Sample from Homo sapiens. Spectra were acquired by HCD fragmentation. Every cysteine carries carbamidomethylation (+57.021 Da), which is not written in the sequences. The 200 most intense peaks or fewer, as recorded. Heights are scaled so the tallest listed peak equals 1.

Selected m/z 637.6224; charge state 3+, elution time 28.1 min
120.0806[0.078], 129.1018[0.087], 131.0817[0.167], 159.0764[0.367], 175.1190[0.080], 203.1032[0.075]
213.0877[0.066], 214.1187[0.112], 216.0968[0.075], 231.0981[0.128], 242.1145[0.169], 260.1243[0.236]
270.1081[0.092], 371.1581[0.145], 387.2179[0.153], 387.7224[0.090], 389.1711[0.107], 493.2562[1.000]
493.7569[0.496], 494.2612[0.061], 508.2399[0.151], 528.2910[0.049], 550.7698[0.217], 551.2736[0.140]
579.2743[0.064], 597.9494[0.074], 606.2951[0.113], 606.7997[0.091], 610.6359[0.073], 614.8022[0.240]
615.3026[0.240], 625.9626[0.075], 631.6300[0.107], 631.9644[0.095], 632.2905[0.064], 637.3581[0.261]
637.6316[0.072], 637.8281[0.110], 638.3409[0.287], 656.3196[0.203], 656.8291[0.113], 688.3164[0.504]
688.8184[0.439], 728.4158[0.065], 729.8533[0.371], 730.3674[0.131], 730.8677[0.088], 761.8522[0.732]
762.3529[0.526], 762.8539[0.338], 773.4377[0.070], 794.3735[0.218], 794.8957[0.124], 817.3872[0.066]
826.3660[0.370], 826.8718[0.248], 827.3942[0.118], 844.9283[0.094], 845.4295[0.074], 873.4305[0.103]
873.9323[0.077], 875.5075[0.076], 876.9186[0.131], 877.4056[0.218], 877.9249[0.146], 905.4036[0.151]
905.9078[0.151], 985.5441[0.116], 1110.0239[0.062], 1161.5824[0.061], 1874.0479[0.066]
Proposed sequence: TGTEFM(+15.99)QDPDEEALRR 99%
Mods: oxidation on M6; Molecular formula: C78H123N23O31S; Bond coverage: 10 of 15; Protein: LIM domain-binding protein 3 (LDB3, O75112); Residues: 282-297; Observed mass: 1909.845 Da
Fragment annotation:
- 175.1190: y1 +R
- 387.2179: y6²⁺
- 493.2562: y8²⁺ +PD
- 550.7698: y9²⁺ +D
- 614.8022: y10²⁺ +Q
- 688.3164: y11²⁺ +M(+15.99)
- 761.8522: y12²⁺ +F
- 826.3660: y13²⁺ +E
- 905.4036: y15²⁺ +GT
- 159.0764: b2 +TG
- 260.1243: b3 +T
- 389.1711: b4 +E
- 656.3196: y11-CH4SO²⁺
- 729.8533: y12-CH4SO²⁺
- 794.3735: y13-CH4SO²⁺
- 242.1145: b3-H2O
- 371.1581: b4-H2O
- 131.0817: a2
- 203.1032: int TE-CO
- 213.0877: int DP
- 231.0981: int TE
- 120.0806: imm(F)
- 387.7224: y6²⁺ iso1
- 493.7569: y8²⁺ iso1
- 494.2612: y8²⁺ iso2
- 551.2736: y9²⁺ iso1
- 615.3026: y10²⁺ iso1
- 688.8184: y11²⁺ iso1
- 762.3529: y12²⁺ iso1
- 762.8539: y12²⁺ iso2
- 826.8718: y13²⁺ iso1
- 905.9078: y15²⁺ iso1